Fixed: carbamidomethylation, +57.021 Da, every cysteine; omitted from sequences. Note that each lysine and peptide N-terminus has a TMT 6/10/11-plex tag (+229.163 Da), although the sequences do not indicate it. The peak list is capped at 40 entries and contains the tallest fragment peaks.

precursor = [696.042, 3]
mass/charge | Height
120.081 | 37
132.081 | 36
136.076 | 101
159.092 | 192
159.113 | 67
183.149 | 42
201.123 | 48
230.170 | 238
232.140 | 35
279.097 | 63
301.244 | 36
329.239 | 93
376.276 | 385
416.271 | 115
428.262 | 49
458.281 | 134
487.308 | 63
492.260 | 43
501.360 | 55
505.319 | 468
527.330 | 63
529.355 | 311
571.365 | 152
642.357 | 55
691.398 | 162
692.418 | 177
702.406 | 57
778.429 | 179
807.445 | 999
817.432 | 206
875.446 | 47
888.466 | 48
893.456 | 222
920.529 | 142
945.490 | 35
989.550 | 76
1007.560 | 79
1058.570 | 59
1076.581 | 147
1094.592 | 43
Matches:
#1 VSLYDLSSVDSWEK, probability 99%
Modifications: only the fixed ones | Elemental formula: C89[13C]8H150N18[15N]2O30 | Bond coverage: 13 of 13 | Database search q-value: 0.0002 | Protein match: Transient receptor potential cation channel subfamily V member 2 (Trpv2, Q9WUD2) | Protein positions: 340-353 | Stretches of unproven order: none
Assignments: b5 = 807.445 | y2 = 505.319 | y1 = 376.276 | b3 = 529.355 | whole tag = 230.170 | y5 = 893.456 | Imm-W = 159.092 | y4 = 778.429 | b4 = 692.418 | y3 = 691.398 | b8-H2O = 1076.581 | b6 = 920.529 | b2 = 416.271 | Imm-Y = 136.076 | b1 = 329.239 | b7 = 1007.560 | b7-H2O = 989.550 | int(YD) = 279.097 | y2-H2O = 487.308 | a3 = 501.360 | int(SL) = 201.123 | y5-H2O = 875.446 | b8 = 1094.592 | a1 = 301.244
Further peaks fit a co-eluting peptide: LDLMDAGTDAM(+15.99)DVLM(+15.99)GR/3 at m/z 695.67, with y2 = 232.140 | b2 = 458.281 | y4 = 492.260 | b3 = 571.365 | b4 = 702.406 | b5 = 817.432 | b6 = 888.466 | b7 = 945.490

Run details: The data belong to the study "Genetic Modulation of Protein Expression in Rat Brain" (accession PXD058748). Sample organism: Rattus norvegicus. Proteins were proteolysed with trypsin. Mass spectrometer Orbitrap Fusion, fragmentation HCD.